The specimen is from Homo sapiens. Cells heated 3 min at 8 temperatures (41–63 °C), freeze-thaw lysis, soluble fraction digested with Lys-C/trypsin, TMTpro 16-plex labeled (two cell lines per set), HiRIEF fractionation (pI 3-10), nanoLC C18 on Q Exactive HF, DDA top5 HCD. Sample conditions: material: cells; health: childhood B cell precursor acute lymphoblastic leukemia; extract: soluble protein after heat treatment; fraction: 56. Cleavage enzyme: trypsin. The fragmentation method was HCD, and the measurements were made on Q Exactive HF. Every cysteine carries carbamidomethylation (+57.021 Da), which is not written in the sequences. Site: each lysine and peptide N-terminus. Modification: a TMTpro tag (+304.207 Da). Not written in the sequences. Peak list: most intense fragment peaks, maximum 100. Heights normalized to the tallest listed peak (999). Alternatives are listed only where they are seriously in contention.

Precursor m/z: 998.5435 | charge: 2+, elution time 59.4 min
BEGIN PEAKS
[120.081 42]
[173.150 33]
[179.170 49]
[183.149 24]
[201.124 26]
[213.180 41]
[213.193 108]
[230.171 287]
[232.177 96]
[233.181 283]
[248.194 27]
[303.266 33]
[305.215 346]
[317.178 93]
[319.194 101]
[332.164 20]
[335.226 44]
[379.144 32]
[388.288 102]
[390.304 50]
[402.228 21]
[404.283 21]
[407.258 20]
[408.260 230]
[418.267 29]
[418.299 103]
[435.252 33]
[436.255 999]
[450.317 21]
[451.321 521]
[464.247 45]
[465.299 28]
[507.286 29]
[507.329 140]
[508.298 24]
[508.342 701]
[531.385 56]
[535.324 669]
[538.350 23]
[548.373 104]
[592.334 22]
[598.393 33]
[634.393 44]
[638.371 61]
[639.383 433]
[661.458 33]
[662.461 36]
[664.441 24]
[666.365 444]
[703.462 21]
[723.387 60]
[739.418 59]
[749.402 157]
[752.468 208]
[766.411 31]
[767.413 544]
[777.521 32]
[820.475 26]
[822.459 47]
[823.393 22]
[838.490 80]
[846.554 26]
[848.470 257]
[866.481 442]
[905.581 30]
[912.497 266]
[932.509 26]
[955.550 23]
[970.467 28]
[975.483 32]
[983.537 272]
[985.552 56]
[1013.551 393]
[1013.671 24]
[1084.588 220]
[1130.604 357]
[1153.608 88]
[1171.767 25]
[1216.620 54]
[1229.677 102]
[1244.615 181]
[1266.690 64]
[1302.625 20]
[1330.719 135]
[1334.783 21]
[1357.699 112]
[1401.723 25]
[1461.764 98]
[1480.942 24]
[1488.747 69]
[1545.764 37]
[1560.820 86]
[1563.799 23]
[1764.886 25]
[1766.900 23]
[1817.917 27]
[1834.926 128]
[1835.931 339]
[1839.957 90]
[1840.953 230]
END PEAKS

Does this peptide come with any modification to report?
No.

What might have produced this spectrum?
MVMTVFACLMGK
Estimated confidence: 99%

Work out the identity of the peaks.
451.321	y1
508.342	y2
639.383	y3
752.468	y4
912.497	y5
983.537	y6
1130.604	y7
1229.677	y8
1330.719	y9
1461.764	y10
1560.820	y11
436.255	b1
535.324	b2
666.365	b3
767.413	b4
866.481	b5
1013.551	b6
1084.588	b7
1244.615	b8
1357.699	b9
1488.747	b10
1545.764	b11
749.402	b4-H2O
848.470	b5-H2O
408.260	a1
507.329	a2
638.371	a3
739.418	a4
838.490	a5
985.552	a6
1216.620	a8
201.124	int TV
332.164	int VMT
379.144	int FAC
120.081	imm(F)
305.215	whole tag

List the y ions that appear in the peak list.
y1, y2, y3, y4, y5, y6, y7, y8, y9, y10 and y11.